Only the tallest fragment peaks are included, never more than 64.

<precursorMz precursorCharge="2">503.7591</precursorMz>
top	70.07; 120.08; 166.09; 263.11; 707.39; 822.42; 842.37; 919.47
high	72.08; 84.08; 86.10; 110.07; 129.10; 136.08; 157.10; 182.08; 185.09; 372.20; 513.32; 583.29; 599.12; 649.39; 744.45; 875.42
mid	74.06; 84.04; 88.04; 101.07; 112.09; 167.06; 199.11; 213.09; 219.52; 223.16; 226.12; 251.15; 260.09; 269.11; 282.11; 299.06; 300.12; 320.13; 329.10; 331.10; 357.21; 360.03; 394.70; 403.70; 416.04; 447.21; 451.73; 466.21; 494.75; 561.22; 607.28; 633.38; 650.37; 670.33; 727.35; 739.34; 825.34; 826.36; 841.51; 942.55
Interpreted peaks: 70.07 -> P immonium | 84.04 -> E-H2O immonium | 86.10 -> L/I immonium | 88.04 -> D immonium | 136.08 -> Y immonium | 157.10 -> a2+ | 185.09 -> b2+ | 282.11 -> b3-H2O+ | 300.12 -> b3+ | 494.75 -> precursor-H2O++ | 650.37 -> y5+ | 707.39 -> y6+ | 822.42 -> y7+ | 875.42 -> b8+ | 919.47 -> y8+
Ranked matches:
- SPDGELYIL | possible

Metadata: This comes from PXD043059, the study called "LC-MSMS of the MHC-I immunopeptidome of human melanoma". Source organism: Homo sapiens. Sample details: extract: MHC class I immunoprecipitated peptides. The analysis was done without digesting the sample with a protease. Acquisition was done on orbitrap.